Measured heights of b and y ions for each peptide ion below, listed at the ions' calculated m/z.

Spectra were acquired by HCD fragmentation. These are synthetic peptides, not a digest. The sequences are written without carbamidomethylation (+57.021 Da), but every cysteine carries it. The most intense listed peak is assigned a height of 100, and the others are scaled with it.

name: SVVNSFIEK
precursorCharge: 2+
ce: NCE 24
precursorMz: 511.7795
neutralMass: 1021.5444
mz: [147.11, 187.11, 276.16, 286.18, 389.24, 400.22, 418.73, 468.26, 536.31, 623.34, 737.38, 836.45]
intensity: [3, 48, 3, 8, 2, 1, 17, 2, 3, 10, 38, 100]
label: ["y1", "b2", "y2", "b3", "y3", "b4", "y7^2+", "y8^2+", "y4", "y5", "y6", "y7"]

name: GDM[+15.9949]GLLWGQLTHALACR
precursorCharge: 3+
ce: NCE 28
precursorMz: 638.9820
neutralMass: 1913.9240
mz: [173.06, 175.12, 320.09, 335.15, 364.19, 377.11, 406.19, 414.71, 471.25, 490.20, 519.27, 535.28, 563.79, 590.31, 603.28, 656.83, 713.37, 727.37, 769.92, 789.36, 798.43, 828.41, 871.95, 941.50, 1069.56, 1126.58]
intensity: [2, 4, 12, 2, 5, 8, 8, 4, 5, 16, 9, 6, 73, 14, 9, 100, 94, 15, 14, 3, 41, 14, 3, 7, 2, 8]
label: ["b2", "y1", "b3", "y2", "y6^2+", "b4", "y3", "y7^2+", "y8^2+", "b5", "y4", "y9^2+", "y10^2+", "y5", "b6", "y11^2+", "y12^2+", "y6", "y13^2+", "b7", "y14^2+", "y7", "y15^2+", "y8", "y9", "y10"]

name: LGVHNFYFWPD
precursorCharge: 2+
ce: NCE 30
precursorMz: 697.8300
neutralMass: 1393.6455
mz: [231.10, 407.24, 417.18, 521.28, 582.78, 668.35, 831.41, 978.48, 1164.56]
intensity: [100, 3, 6, 3, 1, 5, 6, 20, 15]
label: ["y2", "b4", "y3", "b5", "b9^2+", "b6", "b7", "b8", "b9"]

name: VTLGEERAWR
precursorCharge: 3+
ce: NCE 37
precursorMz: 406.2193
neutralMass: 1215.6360
mz: [175.12, 201.12, 294.67, 359.19, 361.20, 423.71, 432.24, 452.23, 508.77, 559.29, 717.38, 903.44]
intensity: [62, 19, 28, 61, 17, 6, 31, 64, 100, 85, 2, 7]
label: ["y1", "b2", "y4^2+", "y5^2+", "y2", "y6^2+", "y3", "y7^2+", "y8^2+", "y9^2+", "y5", "y7"]

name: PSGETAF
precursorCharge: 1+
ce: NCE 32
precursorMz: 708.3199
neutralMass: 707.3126
mz: [166.09, 185.09, 237.12, 242.11, 338.17, 371.16, 472.20, 543.24]
intensity: [6, 27, 7, 24, 7, 100, 29, 26]
label: ["y1", "b2", "y2", "b3", "y3", "b4", "b5", "b6"]

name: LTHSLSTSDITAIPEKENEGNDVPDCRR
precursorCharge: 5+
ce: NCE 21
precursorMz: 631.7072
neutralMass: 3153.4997
mz: [246.13, 401.70, 471.73, 528.27, 544.75, 552.31, 578.80, 605.61, 606.28, 614.31, 639.35, 643.30, 666.98, 670.86, 700.66, 730.81, 738.36, 740.39, 776.70, 794.86, 805.71, 907.91, 942.45, 1055.54, 1227.62]
intensity: [2, 7, 13, 5, 2, 1, 10, 100, 49, 6, 2, 26, 30, 2, 59, 1, 6, 1, 6, 1, 2, 6, 13, 4, 2]
label: ["y3^2+", "y6^2+", "b9^2+", "b10^2+", "y9^2+", "b5", "b11^2+", "y15^3+", "y4", "b12^2+", "b6", "y16^3+", "y17^3+", "b13^2+", "y18^3+", "y12^2+", "y19^3+", "b7", "y20^3+", "y13^2+", "y21^3+", "y15^2+", "b9", "b10", "b12"]

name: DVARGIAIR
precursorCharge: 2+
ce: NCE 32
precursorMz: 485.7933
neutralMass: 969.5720
mz: [175.12, 215.10, 286.14, 288.20, 343.23, 359.24, 378.75, 428.28, 442.24, 472.32, 529.35, 612.35, 683.38, 796.47]
intensity: [45, 14, 3, 2, 3, 6, 6, 100, 5, 3, 29, 9, 34, 20]
label: ["y1", "b2", "b3", "y2", "y6^2+", "y3", "y7^2+", "y8^2+", "b4", "y4", "y5", "b6", "b7", "b8"]

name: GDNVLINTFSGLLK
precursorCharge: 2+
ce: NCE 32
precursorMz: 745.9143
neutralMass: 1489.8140
mz: [147.11, 173.06, 260.20, 287.10, 386.17, 430.30, 499.25, 517.33, 612.34, 664.40, 765.45, 879.49, 992.58, 1105.66, 1204.73]
intensity: [14, 12, 11, 69, 49, 24, 24, 20, 7, 26, 21, 86, 100, 100, 7]
label: ["y1", "b2", "y2", "b3", "b4", "y4", "b5", "y5", "b6", "y6", "y7", "y8", "y9", "y10", "y11"]

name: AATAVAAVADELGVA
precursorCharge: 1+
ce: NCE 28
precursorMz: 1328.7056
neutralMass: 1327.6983
mz: [315.17, 414.23, 485.27, 556.31, 655.38, 674.34, 726.41, 773.40, 841.44, 844.44, 915.48, 970.48, 1083.57, 1140.59, 1239.66]
intensity: [4, 20, 31, 84, 100, 2, 40, 4, 25, 3, 2, 71, 32, 48, 21]
label: ["b4", "b5", "b6", "b7", "b8", "y7", "b9", "y8", "b10", "y9", "y10", "b11", "b12", "b13", "b14"]

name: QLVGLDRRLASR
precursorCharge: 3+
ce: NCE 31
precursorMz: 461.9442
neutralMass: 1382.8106
mz: [175.12, 242.15, 262.15, 301.69, 333.19, 341.22, 379.74, 437.25, 446.27, 469.78, 493.80, 522.31, 571.84, 602.37, 605.36, 626.35, 628.38]
intensity: [24, 13, 2, 5, 3, 6, 100, 3, 8, 2, 5, 15, 26, 3, 3, 6, 7]
label: ["y1", "b2", "y2", "y5^2+", "y3", "b3", "y6^2+", "y7^2+", "y4", "b8^2+", "y8^2+", "y9^2+", "y10^2+", "y5", "b11^2+", "b6", "y11^2+"]

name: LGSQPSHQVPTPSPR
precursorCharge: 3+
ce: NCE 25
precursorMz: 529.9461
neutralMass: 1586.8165
mz: [171.11, 228.63, 258.14, 327.68, 386.20, 418.21, 456.26, 467.74, 509.78, 516.27, 553.29, 557.30, 566.79, 601.82, 654.36, 665.85, 707.35, 709.36, 737.87, 753.43, 835.41, 881.48, 934.47]
intensity: [14, 6, 3, 31, 7, 19, 31, 24, 4, 3, 1, 6, 5, 63, 100, 3, 3, 28, 66, 6, 6, 3, 20]
label: ["b2", "y4^2+", "b3", "y6^2+", "b4", "b8^2+", "y4", "b9^2+", "y9^2+", "b10^2+", "y10^2+", "y5", "b11^2+", "y11^2+", "y6", "y12^2+", "b7", "y13^2+", "y14^2+", "y7", "b8", "y8", "b9"]